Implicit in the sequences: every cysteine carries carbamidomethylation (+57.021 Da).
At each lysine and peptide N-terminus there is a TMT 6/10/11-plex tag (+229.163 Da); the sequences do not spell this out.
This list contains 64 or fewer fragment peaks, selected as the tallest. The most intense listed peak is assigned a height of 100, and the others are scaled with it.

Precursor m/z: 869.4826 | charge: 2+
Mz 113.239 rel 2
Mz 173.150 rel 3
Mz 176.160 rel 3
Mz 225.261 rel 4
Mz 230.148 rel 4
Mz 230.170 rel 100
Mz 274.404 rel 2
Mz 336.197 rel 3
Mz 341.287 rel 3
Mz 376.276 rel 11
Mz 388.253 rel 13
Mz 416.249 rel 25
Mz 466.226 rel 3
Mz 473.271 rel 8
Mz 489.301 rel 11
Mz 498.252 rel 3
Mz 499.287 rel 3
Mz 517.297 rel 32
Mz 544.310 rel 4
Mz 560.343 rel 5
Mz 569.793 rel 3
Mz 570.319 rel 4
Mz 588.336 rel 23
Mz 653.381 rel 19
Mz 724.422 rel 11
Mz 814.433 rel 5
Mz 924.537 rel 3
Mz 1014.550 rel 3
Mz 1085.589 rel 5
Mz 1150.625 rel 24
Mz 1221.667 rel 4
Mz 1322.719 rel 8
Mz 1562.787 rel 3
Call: WTAPESLAYNK, very strong, 99%
Calculated mass: 1736.9503 Da
Mass error: +0.2 ppm
Cleavages seen: 7 of 10
Measured neutral mass: 1736.951 Da
Order not shown by the fragments: P4-E5, S6-L7, Y9-N10
Assignments: 230.170 = intact tag, 376.276 = y1, 388.253 = a1, 416.249 = b1, 489.301 = a2, 499.287 = b2-H2O, 517.297 = b2, 560.343 = a3, 570.319 = b3-H2O, 588.336 = b3, 653.381 = y3, 724.422 = y4, 814.433 = b5, 924.537 = y6, 1014.550 = b7, 1085.589 = b8, 1150.625 = y8, 1221.667 = y9, 1322.719 = y10

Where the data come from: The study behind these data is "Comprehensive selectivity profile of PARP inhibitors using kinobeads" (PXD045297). Species sampled: Homo sapiens. Recorded for this sample: material: lysate mix of HEK293, K-562, HepG2 cells and placenta; method: kinobeads pull-down, TMT labelled. Protease used: trypsin.